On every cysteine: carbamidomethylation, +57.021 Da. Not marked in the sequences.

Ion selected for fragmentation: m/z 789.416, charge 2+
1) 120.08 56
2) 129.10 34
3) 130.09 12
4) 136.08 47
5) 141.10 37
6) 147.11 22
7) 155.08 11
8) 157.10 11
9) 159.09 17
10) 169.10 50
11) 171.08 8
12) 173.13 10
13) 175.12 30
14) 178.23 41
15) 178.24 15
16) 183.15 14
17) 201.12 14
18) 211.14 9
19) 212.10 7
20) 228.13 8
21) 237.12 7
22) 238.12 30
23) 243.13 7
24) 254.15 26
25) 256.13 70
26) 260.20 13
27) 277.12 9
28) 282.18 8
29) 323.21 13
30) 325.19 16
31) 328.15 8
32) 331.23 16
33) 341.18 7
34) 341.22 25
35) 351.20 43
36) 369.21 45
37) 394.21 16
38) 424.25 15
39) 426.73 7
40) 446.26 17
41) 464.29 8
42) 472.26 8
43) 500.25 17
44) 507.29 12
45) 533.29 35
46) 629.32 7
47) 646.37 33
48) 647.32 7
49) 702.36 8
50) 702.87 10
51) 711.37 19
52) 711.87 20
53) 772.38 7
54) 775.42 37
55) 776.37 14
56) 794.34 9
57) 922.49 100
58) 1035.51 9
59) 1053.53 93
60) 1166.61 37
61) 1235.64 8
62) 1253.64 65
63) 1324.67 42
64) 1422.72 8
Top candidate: [Carbamyl]-LPASLMFEISDALK
Conf.: 80%
What each peak is: 922.49: y8; 1053.53: y9; 256.13: internal PAS; 1253.64: y11; 120.08: F immonium; 169.10: internal PA; 369.21: internal PASL; 1324.67: y12; 775.42: y7; 141.10: internal PA-CO; 1166.61: y10; 533.29: y5; 129.10: a1; 646.37: y6; 238.12: internal PAS-H2O; 254.15: b2; 147.11: y1; 711.87: y13++ isotope; 711.37: y13++; 446.26: y4; 500.25: internal PASLM; 331.23: y3; 325.19: b3; 394.21: b4-H2O; 201.12: internal SL; 260.20: y2; 130.09: y1-NH3; 507.29: b5-H2O; 157.10: b1; 173.13: internal SL-CO; 702.87: y13-H2O++ isotope; 277.12: internal FE; 702.36: y13-H2O++; 1235.64: y11-H2O; 647.32: internal PASLMF; 243.13: internal EI

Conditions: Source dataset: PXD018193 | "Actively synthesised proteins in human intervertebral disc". The sample originates from Homo sapiens. Conditions of this sample: material: annulus fibrosus; treatment: ex vivo explant culture with heavy arginine and lysine in hypoxia (1% oxygen); time: 7 days; medium: arginine- and lysine-free alpha-MEM with 10% dialysed FBS, Arg6 and Lys4. Protein cleavage by trypsin. Spectra were acquired by HCD fragmentation; the instrument was Orbitrap Fusion Lumos.